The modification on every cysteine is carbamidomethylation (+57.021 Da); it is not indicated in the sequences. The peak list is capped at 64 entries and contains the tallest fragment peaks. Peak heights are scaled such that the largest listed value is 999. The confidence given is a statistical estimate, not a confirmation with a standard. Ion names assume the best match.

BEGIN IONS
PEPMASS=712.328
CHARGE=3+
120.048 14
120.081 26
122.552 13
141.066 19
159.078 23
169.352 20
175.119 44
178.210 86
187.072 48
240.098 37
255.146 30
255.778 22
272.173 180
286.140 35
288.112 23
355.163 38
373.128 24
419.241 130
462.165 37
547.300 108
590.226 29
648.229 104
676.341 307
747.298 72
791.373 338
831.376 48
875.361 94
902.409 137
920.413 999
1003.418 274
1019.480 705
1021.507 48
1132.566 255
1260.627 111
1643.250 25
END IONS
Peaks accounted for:
120.08 immonium F
159.08 a2
175.12 y1
187.07 b2
255.15 y2-NH3
272.17 y2
286.14 b3
355.16 b4-H2O
419.24 y3
462.17 internal-VSDC
547.30 y4
648.23 b6
676.34 y5
747.30 b7
791.37 y6
875.36 b8
902.41 y7-H2O
920.41 y7
1003.42 b9
1019.48 y8
1132.57 y9
1260.63 y10
Best match: ADVSDCVQQLVEDEQFPR [99%]
Modifications: only the fixed ones
Theoretical neutral mass: 2133.9637 Da
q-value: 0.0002
Protein match: Transcription elongation factor SPT6 (LOC113502227, A0A7E5WFP0)
Protein's organism: Trichoplusia ni
Measured neutral mass: 2133.962 Da

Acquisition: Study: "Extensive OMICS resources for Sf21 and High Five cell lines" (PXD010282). Organisms in this study: Spodoptera frugiperda and Trichoplusia ni. The sample: strain: High Five; material: cells; extract: tryptic peptides, high pH reversed-phase prefractionated; method: MaxQuant Andromeda peak list, HCD FTMS. Proteins were proteolysed with trypsin. Fragment peaks have been charge-reduced to 1+ wherever their charge could be determined.